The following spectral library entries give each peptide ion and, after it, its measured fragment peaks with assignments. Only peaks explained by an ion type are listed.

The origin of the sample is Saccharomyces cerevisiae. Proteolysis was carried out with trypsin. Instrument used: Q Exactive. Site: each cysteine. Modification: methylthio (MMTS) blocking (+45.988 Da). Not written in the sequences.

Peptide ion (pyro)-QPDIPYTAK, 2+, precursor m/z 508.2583
74.061 [5.0] imm T
84.045 [25.8] a1
84.081 [12.9] imm K-NH3
86.097 [98.7] imm L/I
88.040 [22.5] imm D
101.071 [11.1] imm Q
129.102 [19.5] y1-H2O
130.086 [5.4] y1-NH3
136.075 [12.4] imm Y
147.112 [17.2] y1
181.097 [10.8] a2
200.139 [4.4] y2-H2O
201.123 [64.2] y2-NH3
209.092 [40.5] b2
218.150 [9.2] y2
233.128 [8.9] int. PY-CO
261.123 [11.9] int. PY
319.197 [21.5] y3
324.118 [30.0] b3
344.160 [4.4] int. PYT-H2O
362.169 [15.9] int. PYT
433.208 [9.9] int. PYTA
482.259 [9.9] y4
561.302 [9.6] y5-H2O
579.312 [100.0] y5
Assignment confidence: 0.99

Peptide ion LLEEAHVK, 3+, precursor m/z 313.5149
72.081 [6.7] imm V
84.045 [5.1] imm E-H2O
84.081 [10.7] imm K-NH3
86.097 [100.0] imm L/I
102.055 [4.3] imm E
110.071 [7.5] imm H
129.102 [8.9] y1-H2O
130.086 [6.9] y1-NH3
147.112 [11.0] y1
199.180 [10.1] a2
209.103 [2.3] int. AH
215.139 [7.3] int. LE-CO
237.134 [2.7] int. HV
243.131 [3.1] int. LE
246.180 [4.8] y2
308.172 [2.6] int. AHV
338.144 [3.9] int. EAH
347.678 [7.0] y6-H2O++
383.239 [3.8] y3
437.215 [2.3] int. EAHV
454.272 [4.2] y4
467.186 [2.9] int. EEAH
565.312 [1.6] y5-H2O
583.318 [7.3] y5
694.355 [1.7] y6-H2O
712.359 [7.0] y6
Assignment confidence: 0.99

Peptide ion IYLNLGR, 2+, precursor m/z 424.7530
86.097 [100.0] imm L/I
112.087 [1.0] imm R-NH3
136.075 [21.9] imm Y
143.117 [5.0] int. LG-CO
158.092 [1.1] y1-NH3
171.113 [1.2] int. LG
175.118 [13.4] y1
200.138 [1.0] int. LN-CO
228.134 [2.6] int. LN
249.159 [22.1] a2
277.153 [8.3] b2
345.224 [2.5] y3
459.265 [9.8] y4
572.349 [26.8] y5
735.411 [11.9] y6
Assignment confidence: 0.99

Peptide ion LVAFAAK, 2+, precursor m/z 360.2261
72.081 [34.0] imm V
84.081 [6.4] imm K-NH3
86.097 [100.0] imm L/I
120.080 [3.9] imm F
129.102 [10.6] y1-H2O
130.086 [3.9] y1-NH3
147.112 [14.2] y1
185.164 [71.9] a2
191.117 [6.2] int. AF-CO
200.138 [4.4] y2-H2O
213.158 [15.5] b2
218.149 [17.3] y2
219.111 [13.7] int. AF
289.185 [19.6] y3
290.148 [23.4] int. AFA
318.179 [2.6] int. VAF
389.216 [1.2] int. VAFA
436.253 [8.8] y4
507.290 [51.2] y5
606.356 [13.0] y6
Assignment confidence: 0.99

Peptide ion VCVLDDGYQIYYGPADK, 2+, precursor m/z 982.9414
136.075 [18.5] imm Y
147.113 [2.6] y1
169.097 [2.4] int. PA
185.165 [8.6] int. VL-CO
213.158 [4.2] int. VL
221.077 [44.5] a2
249.072 [100.0] b2
262.139 [13.8] y2
284.124 [4.1] int. PAD
288.082 [2.3] int. DDG
328.186 [3.5] int. VLD
336.118 [3.4] int. DGY
341.144 [9.4] int. GPAD
348.140 [50.7] b3
430.229 [36.2] y4
451.145 [3.8] int. DDGY
469.239 [3.4] y5-H2O
487.249 [72.3] y5
576.254 [2.9] b5
650.313 [56.3] y6
813.376 [69.0] y7
926.456 [23.2] y8
1037.489 [13.8] y9-NH3
1054.514 [17.2] y9
1217.583 [9.0] y10
1274.599 [26.9] y11
1389.639 [18.9] y12
1504.651 [30.8] y13
Assignment confidence: 0.99

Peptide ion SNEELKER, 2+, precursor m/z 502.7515
84.045 [14.8] imm E-H2O
84.081 [24.0] imm K-NH3
86.097 [100.0] imm L/I
102.055 [15.3] imm E
175.119 [38.1] y1
185.056 [15.1] b2-NH3
202.082 [54.9] b2
244.094 [17.2] int. NE
304.160 [14.2] y2
393.213 [17.8] y6-H2O++
432.256 [40.6] y3
494.245 [16.3] p-NH3++
545.338 [62.4] y4
656.367 [14.8] y5-H2O
674.383 [51.3] y5
803.423 [68.9] y6
Assignment confidence: 0.90